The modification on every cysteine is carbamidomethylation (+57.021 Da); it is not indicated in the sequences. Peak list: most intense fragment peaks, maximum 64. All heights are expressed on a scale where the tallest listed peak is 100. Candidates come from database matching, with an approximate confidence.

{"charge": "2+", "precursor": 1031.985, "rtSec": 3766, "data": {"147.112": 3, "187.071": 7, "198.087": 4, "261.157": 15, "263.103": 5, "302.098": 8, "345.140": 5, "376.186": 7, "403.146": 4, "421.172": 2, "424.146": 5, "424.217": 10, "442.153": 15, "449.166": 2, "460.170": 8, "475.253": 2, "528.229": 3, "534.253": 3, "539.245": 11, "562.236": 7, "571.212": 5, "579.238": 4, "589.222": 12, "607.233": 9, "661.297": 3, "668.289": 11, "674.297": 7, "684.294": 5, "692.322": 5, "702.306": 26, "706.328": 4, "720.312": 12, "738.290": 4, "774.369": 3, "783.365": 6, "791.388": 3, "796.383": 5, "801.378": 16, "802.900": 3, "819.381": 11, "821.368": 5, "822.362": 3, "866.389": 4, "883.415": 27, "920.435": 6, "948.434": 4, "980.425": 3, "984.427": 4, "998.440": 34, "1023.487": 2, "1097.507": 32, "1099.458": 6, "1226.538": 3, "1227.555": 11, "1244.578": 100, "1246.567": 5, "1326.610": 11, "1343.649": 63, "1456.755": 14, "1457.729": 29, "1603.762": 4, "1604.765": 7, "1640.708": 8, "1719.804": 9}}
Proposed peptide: GTGEDFLVFVDSKEDYNK
Certainty: confident
Modified residues: none; Calculated mass: 2061.9531 Da; Matched intensity: 75%; Bond coverage: 14 of 17; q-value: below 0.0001; Source protein: Ribosome maturation protein SDO1/SBDS N-terminal domain-containing protein (SMACR_04847, A5AC82); Location: 14-31; Observed mass: 2061.955 Da; Order not shown by the fragments: G1-E4
Identified fragments: 147.112 (y1+), 187.071 (int GE), 198.087 (b3-H2O+), 261.157 (y2+), 263.103 (int DF), 302.098 (int GED), 345.140 (b4+), 376.186 (int DFL), 403.146 (int TGED), 424.217 (y3+), 442.153 (b5-H2O+), 449.166 (int GEDF), 460.170 (b5+), 475.253 (int DFLV), 539.245 (y4+), 579.238 (a6+), 589.222 (b6-H2O+), 607.233 (b6+), 668.289 (y5+), 692.322 (a7+), 702.306 (b7-H2O+), 720.312 (b7+), 791.388 (a8+), 796.383 (y6+), 801.378 (b8-H2O+), 819.381 (b8+), 866.389 (y7-NH3+), 883.415 (y7+), 948.434 (b9-H2O+), 980.425 (y8-H2O+), 998.440 (y8+), 1097.507 (y9+), 1227.555 (y10-NH3+), 1244.578 (y10+), 1326.610 (y11-NH3+), 1343.649 (y11+)

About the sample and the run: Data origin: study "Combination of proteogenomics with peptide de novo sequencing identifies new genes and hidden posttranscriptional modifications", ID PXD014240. organism=Sordaria macrospora. Enzyme: trypsin.